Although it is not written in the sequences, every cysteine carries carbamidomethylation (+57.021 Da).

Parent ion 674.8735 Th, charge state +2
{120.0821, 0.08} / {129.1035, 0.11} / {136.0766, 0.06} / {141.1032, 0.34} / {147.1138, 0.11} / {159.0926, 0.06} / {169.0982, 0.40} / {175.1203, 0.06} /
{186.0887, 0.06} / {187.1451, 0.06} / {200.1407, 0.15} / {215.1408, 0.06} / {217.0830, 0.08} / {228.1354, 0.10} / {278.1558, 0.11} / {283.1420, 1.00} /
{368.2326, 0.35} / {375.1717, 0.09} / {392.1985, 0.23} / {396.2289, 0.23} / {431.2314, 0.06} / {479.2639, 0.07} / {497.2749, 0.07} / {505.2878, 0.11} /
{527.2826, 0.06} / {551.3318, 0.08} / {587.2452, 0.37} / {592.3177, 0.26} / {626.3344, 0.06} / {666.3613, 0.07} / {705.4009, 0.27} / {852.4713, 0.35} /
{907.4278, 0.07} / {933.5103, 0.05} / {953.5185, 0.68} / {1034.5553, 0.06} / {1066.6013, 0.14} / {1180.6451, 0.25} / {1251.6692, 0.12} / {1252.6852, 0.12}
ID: PANITFLSINMK
How sure: near certain, 99%
Molecular formula: C61H101N15O17S
Theoretical neutral mass: 1347.7221 Da
Bonds covered: 10 of 11
Protein match: Interleukin-20 receptor subunit alpha (IL20RA, Q9UHF4)
Residues: 40-51
Annotation: 147.1138 y1, 278.1558 y2, 392.1985 y3, 505.2878 y4, 592.3177 y5, 705.4009 y6, 852.4713 y7, 953.5185 y8, 1066.6013 y9, 1180.6451 y10, 169.0982 b2, 283.1420 b3, 396.2289 b4, 497.2749 b5, 129.1035 y1-H2O, 375.1717 y3-NH3, 479.2639 b5-H2O, 141.1032 a2, 368.2326 a4, 666.3613 precursor-NH3²⁺, 186.0887 internal-AN, 187.1451 internal-IT-CO, 200.1407 internal-NI-CO, 215.1408 internal-IT, 228.1354 internal-NI, 120.0821 F immonium

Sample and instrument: Source organism: Homo sapiens. The digest was prepared with trypsin. Precursors were fragmented using HCD.